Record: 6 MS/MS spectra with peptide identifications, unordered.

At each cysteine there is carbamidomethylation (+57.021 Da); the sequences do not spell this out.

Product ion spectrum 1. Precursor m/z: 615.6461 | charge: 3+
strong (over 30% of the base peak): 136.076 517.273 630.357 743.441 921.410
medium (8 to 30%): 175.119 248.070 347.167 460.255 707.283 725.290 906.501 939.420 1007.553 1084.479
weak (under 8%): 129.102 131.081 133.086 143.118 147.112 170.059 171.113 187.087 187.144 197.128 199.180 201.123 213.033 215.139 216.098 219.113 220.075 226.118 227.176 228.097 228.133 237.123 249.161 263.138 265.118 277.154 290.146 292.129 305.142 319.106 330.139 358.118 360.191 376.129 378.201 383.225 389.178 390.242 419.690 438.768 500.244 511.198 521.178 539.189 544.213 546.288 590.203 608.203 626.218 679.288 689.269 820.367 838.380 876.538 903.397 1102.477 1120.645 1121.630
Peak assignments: y1 +R = 175.12, y2 +D = 290.15, y3 +G = 347.17, y4 +I = 460.26, y5 +G = 517.27, y6 +L = 630.36, y7 +I = 743.44, y8 +Y = 906.50, y9 +T = 1007.55, y10 +I = 1120.65, b2 +SC = 248.07, b3 +A = 319.11, b4 +G = 376.13, b5 +Y = 539.19, b6 +S = 626.22, b7 +V = 725.29, b8 +I = 838.38, b9 +T = 939.42, b10 +Y = 1102.48, y3-NH3 = 330.14, y5-NH3 = 500.24, b4-H2O = 358.12, b5-H2O = 521.18, b7-H2O = 707.28, b8-H2O = 820.37, b9-H2O = 921.41, b10-H2O = 1084.48, a2 = 220.08, a5 = 511.20, int(LG-CO) = 143.12, int(LG) = 171.11, int(IT-CO) = 187.14, int(IT-H2O) = 197.13, int(IL-CO) = 199.18, int(IT) = 215.14, int(IL) = 227.18, int(GIG) = 228.13, int(TY-CO) = 237.12, int(YI-CO) = 249.16, int(TY) = 265.12, int(YI) = 277.15, int(AGY) = 292.13, int(ITY-H2O) = 360.19, int(ITY) = 378.20, immonium Y = 136.08
What it could be:
  SCAGYSVITYILGIGDR: 99%
Theoretical neutral mass: 1843.9138 Da
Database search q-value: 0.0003

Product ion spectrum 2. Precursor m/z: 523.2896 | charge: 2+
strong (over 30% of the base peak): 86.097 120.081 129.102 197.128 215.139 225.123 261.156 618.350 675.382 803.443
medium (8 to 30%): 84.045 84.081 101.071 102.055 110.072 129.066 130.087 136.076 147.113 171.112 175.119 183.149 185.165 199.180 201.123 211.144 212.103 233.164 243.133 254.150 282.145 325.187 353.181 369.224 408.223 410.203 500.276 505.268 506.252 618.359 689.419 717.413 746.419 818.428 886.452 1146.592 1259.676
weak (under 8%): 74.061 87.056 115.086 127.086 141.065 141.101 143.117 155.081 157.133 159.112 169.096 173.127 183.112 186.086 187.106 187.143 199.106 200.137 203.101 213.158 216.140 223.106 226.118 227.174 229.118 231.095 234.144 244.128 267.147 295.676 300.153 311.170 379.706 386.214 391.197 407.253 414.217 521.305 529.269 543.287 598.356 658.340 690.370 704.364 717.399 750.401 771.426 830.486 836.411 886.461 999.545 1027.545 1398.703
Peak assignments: y1 +K = 147.11, y2 +N = 261.16, y3 +F = 408.22, y4 +L = 521.31, y5 +P = 618.36, y6 +G = 675.38, y7 +A = 746.42, y8 +G = 803.44, b2 +EL = 243.13, b3 +G = 300.15, y1-H2O = 129.10, y1-NH3 = 130.09, y2-NH3 = 244.13, y3-NH3 = 391.20, b2-H2O = 225.12, b3-H2O = 282.15, b4-H2O = 353.18, b5-H2O = 410.20, a1 = 102.06, a2 = 215.14, int(GA-CO) = 101.07, int(GP-CO) = 127.09, int(GA) = 129.07, int(LG-CO) = 143.12, int(GP) = 155.08, int(LG) = 171.11, int(PL-CO) = 183.15, int(GAG) = 186.09, int(PL) = 211.14, int(AGP) = 226.12, immonium E-H2O = 84.05, immonium K-NH3 = 84.08, immonium L/I = 86.10, immonium N = 87.06, immonium F = 120.08
What it could be:
  ELGAGPLFNK: 99%
Theoretical neutral mass: 1044.5604 Da
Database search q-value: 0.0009

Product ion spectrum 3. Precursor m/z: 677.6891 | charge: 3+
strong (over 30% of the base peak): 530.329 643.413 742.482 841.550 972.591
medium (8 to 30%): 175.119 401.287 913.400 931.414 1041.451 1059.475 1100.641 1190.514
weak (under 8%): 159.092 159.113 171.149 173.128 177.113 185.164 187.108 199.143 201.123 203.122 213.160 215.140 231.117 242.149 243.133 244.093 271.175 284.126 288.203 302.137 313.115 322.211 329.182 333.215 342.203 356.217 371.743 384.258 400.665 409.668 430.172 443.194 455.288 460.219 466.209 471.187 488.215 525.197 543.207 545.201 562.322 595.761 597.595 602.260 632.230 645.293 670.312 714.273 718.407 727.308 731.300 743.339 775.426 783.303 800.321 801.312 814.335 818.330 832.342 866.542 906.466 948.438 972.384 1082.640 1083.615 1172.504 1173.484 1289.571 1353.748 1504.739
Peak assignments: y1 +R = 175.12, y2 +I = 288.20, y3 +L = 401.29, y4 +E = 530.33, y5 +L = 643.41, y5++ = 322.21, y6 +V = 742.48, y6++ = 371.74, y7 +V = 841.55, y8 +M = 972.59, y9 +Q = 1100.64, b2 +VS = 187.11, b3 +D = 302.14, b4 +W = 488.22, b5 +N = 602.26, b6 +E = 731.30, b7 +S = 818.33, b8 +L = 931.41, b9 +Q = 1059.48, b10 +M = 1190.51, b11 +V = 1289.57, y2-NH3 = 271.18, y3-NH3 = 384.26, y9-H2O = 1082.64, y9-NH3 = 1083.62, b3-H2O = 284.13, b6-NH3 = 714.27, b7-H2O = 800.32, b7-NH3 = 801.31, b8-H2O = 913.40, b10-H2O = 1172.50, b10-NH3 = 1173.48, a2 = 159.11, a4 = 460.22, int(VV-CO) = 171.15, int(SL-CO) = 173.13, int(VL-CO) = 185.16, int(VV) = 199.14, int(SL) = 201.12, int(MV-CO) = 203.12, int(VL) = 213.16, int(LE-CO) = 215.14, int(MV) = 231.12, int(LQ) = 242.15, int(LE) = 243.13, int(NE) = 244.09, int(SLQ) = 329.18, int(VLE) = 342.20, int(LEL) = 356.22, int(WNE) = 430.17, int(VLEL) = 455.29, int(DWNE) = 545.20, immonium W = 159.09
What it could be:
  VSDWNESLQMVVLELIR: 99%
Theoretical neutral mass: 2030.0507 Da
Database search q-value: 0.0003

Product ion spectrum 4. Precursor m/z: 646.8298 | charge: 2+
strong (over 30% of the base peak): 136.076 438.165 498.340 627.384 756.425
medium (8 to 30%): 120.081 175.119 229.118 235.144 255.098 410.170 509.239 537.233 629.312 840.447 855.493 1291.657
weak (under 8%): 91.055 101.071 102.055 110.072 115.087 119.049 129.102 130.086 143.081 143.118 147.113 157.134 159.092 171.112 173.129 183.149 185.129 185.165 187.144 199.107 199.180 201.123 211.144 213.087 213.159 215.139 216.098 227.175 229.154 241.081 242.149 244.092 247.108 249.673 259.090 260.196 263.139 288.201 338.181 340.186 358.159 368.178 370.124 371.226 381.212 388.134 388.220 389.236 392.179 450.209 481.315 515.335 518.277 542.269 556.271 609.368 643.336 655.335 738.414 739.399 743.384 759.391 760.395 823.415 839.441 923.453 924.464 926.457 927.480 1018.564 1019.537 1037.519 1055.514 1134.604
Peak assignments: y1 +R = 175.12, y2 +L = 288.20, y4 +PL = 498.34, y5 +E = 627.38, y6 +E = 756.43, y7 +V = 855.49, y8 +Y = 1018.56, b3 +[Gln->pyro-Glu]-QYY = 438.17, b4 +V = 537.23, y4-NH3 = 481.32, y5-H2O = 609.37, y6-H2O = 738.41, y6-NH3 = 739.40, a2 = 247.11, a3 = 410.17, a4 = 509.24, int(PL-CO) = 183.15, int(LL-CO) = 199.18, int(VE-CO) = 201.12, int(PL) = 211.14, int(LL) = 227.18, int(VE) = 229.12, int(YV-CO) = 235.14, int(EE-H2O) = 241.08, int(EE) = 259.09, int(YV) = 263.14, int(EPL) = 340.19, int(VEE) = 358.16, int(YVE) = 392.18, immonium Q = 101.07, immonium E = 102.06, immonium Y = 136.08
What it could be:
  [Gln->pyro-Glu]-QYYVEEPLLR: 99%
Theoretical neutral mass: 1291.6449 Da
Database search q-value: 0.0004

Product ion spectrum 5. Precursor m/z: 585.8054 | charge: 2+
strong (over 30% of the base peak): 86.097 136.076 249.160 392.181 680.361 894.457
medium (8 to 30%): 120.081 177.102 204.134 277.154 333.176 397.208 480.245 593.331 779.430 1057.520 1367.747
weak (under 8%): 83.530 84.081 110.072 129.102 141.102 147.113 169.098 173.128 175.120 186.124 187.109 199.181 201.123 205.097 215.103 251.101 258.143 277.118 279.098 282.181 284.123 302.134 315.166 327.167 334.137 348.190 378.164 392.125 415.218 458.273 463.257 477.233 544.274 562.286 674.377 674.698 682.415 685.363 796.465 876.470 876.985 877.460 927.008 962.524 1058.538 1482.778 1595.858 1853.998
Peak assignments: y1 +K = 147.11, y2 +G = 204.13, y3 +E = 333.18, y4 +F = 480.25, y5 +L = 593.33, y6 +S = 680.36, y7 +V = 779.43, y8 +D = 894.46, y9 +Y = 1057.52, b2 +LY = 277.15, b3 +D = 392.18, y1-H2O = 129.10, y2-H2O = 186.12, y2-NH3 = 187.11, y3-H2O = 315.17, a2 = 249.16, int(SL-CO) = 173.13, int(SL) = 201.12, int(DV) = 215.10, int(YD-CO) = 251.10, int(FE) = 277.12, int(YD) = 279.10, int(DVS-H2O) = 284.12, int(DVS) = 302.13, int(FEG) = 334.14, int(SLF) = 348.19, int(YDV) = 378.16, int(DVSL) = 415.22, int(SLFE) = 477.23, immonium K-NH3 = 84.08, immonium L/I = 86.10, immonium F = 120.08, immonium Y = 136.08
What it could be:
  LYDVSLFEGK: 99%
Theoretical neutral mass: 1169.5968 Da
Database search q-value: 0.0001

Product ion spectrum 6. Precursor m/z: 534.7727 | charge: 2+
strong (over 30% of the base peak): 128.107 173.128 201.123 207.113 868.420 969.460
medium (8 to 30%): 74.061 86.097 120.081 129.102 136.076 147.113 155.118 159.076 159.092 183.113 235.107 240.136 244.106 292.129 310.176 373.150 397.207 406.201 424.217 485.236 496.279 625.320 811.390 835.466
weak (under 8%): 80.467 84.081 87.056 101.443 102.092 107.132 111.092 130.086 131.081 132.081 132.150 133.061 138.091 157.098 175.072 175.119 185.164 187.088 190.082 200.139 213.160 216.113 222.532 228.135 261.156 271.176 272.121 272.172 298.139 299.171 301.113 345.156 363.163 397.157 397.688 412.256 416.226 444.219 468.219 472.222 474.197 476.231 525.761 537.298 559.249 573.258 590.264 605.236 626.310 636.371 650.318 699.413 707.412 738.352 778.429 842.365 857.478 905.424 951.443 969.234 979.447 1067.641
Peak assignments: y1 +K = 147.11, y2 +Y = 310.18, y3 +S = 397.21, y4 +V = 496.28, y5 +E = 625.32, y6 +W = 811.39, y6++ = 406.20, y7 +G = 868.42, y8 +T = 969.46, y8++ = 485.24, b2 +VT = 201.12, b4 +GW = 444.22, b5 +E = 573.26, y1-H2O = 129.10, y1-NH3 = 130.09, y6-NH3++ = 397.69, y8-H2O = 951.44, y8-H2O++ = 476.23, b2-H2O = 183.11, b3-H2O = 240.14, a2 = 173.13, a4 = 416.23, parent-H2O++ = 525.76, int(TG-CO) = 131.08, int(TG) = 159.08, int(GW-CO) = 216.11, int(GW) = 244.11, int(TGW) = 345.16, int(GWE) = 373.15, int(TGWE) = 474.20, immonium T = 74.06, immonium K-NH3 = 84.08, immonium Y = 136.08, immonium W = 159.09
What it could be:
  VTGWEVSYK: 99%
Theoretical neutral mass: 1067.5288 Da
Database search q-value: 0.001

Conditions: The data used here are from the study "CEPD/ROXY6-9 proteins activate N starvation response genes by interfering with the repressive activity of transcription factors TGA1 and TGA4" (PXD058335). Sample origin: Arabidopsis thaliana. The sample was digested using trypsin. The data come from Q Exactive HF. The software merged each recognised isotope cluster into one peak at charge 1.